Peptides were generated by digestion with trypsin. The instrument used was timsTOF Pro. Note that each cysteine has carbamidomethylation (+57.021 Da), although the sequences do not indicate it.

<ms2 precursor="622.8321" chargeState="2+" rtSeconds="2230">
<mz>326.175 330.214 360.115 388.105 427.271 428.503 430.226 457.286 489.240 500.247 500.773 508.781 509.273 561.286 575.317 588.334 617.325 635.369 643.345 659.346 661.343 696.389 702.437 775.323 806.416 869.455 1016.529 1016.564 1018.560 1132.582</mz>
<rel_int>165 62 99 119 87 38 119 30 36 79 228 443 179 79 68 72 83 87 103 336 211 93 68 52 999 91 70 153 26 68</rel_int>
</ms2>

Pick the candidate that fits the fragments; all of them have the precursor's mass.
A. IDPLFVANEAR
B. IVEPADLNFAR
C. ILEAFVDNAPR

A
Compare the matched b and y ions: 6 for A, 1 for B and 0 for C.

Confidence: 99%
Peak identities: y4+ = 489.240; y6+ = 659.346; y7+ = 806.416; y9+ = 1016.564; y9++ = 508.781; b3+ = 326.175